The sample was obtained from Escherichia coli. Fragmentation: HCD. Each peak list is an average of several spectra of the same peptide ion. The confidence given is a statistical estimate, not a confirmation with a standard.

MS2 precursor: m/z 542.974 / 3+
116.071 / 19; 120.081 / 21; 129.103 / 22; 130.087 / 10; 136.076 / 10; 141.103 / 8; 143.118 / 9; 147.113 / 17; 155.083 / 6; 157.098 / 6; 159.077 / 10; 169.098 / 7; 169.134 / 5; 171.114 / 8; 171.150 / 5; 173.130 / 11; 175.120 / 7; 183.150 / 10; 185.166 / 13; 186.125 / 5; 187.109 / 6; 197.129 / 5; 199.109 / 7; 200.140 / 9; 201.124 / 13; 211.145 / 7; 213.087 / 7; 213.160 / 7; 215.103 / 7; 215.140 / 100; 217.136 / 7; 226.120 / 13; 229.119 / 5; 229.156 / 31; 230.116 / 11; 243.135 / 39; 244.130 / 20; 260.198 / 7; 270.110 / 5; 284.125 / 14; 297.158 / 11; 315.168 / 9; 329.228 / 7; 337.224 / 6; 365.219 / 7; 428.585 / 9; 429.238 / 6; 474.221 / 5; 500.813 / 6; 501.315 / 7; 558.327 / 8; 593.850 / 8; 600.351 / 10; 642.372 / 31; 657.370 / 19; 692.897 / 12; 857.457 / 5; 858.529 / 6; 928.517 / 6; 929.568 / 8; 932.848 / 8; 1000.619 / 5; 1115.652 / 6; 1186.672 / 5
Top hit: LETPADAATLRDLLK
Assignment confidence: firm, 99%
Chemical formula: C71H123N19O24
Calculated mass: 1625.8988 Da
Matched intensity: 45%
Protein match: Uncharacterized protein YfgD (yfgD, P76569)
Residues: 36-50
Protein's organism: Escherichia coli
Residues whose order the peaks leave open: L1-E2, A7-L13
What each peak is: y1-H2O (129.10), y1-NH3 (130.09), y1 (147.11), a2 (215.14), int AAT-H2O (226.12), b2 (243.14), int AAT (244.13), y2 (260.20), int PAD (284.13), y12+++ (428.59), y9++ (500.81), y9++ isotope (501.32), y10++ (558.33), y11++ (593.85), y12++ (642.37), y13++ (692.90), y9 (1000.62), y10 (1115.65)